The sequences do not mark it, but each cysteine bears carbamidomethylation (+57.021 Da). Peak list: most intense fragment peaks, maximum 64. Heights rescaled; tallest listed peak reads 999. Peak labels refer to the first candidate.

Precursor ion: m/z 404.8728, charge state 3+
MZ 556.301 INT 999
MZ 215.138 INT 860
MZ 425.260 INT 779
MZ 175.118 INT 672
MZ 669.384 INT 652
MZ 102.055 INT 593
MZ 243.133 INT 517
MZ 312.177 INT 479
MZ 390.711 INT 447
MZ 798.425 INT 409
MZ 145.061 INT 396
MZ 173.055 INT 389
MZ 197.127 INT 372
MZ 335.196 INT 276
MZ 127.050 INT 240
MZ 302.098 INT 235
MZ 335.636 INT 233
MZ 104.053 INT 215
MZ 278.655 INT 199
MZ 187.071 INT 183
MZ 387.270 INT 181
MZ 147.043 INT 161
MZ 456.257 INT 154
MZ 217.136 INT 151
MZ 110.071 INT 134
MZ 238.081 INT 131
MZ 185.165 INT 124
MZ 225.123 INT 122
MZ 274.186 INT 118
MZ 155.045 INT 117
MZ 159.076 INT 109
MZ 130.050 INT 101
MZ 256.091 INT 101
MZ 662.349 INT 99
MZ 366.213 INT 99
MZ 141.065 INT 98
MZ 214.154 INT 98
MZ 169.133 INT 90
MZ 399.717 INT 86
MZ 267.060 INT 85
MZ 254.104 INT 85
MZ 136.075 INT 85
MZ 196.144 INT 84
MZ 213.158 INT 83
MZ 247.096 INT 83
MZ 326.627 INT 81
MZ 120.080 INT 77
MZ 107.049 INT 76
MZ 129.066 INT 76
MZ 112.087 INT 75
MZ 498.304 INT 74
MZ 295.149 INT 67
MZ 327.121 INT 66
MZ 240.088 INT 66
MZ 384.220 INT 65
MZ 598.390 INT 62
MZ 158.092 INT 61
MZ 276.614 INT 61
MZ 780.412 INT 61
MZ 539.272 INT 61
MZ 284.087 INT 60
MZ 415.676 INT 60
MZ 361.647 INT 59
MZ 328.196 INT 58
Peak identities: 175.118 [y1] | 312.177 [y2] | 425.260 [y3] | 556.301 [y4] | 278.655 [y4^2] | 669.384 [y5] | 335.196 [y5^2] | 798.425 [y6] | 399.717 [y6^2] | 456.257 [y7^2] | 173.055 [b2] | 302.098 [b3] | 158.092 [y1-17] | 295.149 [y2-17] | 539.272 [y4-17] | 780.412 [y6-18] | 390.711 [y6-18^2] | 155.045 [b2-18] | 284.087 [b3-18] | 145.061 [a2] | 159.076 [GE-28 internal] | 187.071 [GE internal] | 215.138 [EL-28 internal] | 225.123 [EL-18 internal] | 243.133 [EL internal] | 102.055 [imm E] | 104.053 [imm M] | 110.071 [imm H] | 112.087 [imm R-17]
Proposed sequence: DGELEIMLHR 0.99
Mods: none
Monoisotopic mass: 1211.5969 Da
Intensity explained: 71%
Backbone bonds with an ion: 8 of 9
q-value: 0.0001
Precursor neutral mass: 1211.597 Da
Residues whose order the peaks leave open: D1-G2

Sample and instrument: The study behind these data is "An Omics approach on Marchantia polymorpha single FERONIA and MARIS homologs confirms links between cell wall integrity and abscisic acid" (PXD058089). This sample is of Marchantia polymorpha origin. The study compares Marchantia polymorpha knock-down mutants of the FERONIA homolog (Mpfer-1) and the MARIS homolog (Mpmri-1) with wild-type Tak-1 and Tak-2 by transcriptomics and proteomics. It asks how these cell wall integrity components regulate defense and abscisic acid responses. Sample details: run type: fraction series; material: thallus with rhizoids; pooled conditions: Tak-1, Tak-2, Mpfer-1, Mpmri-1; extract: strong cation exchange fractionation; fraction: SCX fraction 7. The sample was digested using trypsin. The mass spectrometer used was Q Exactive Plus, with HCD as the fragmentation method.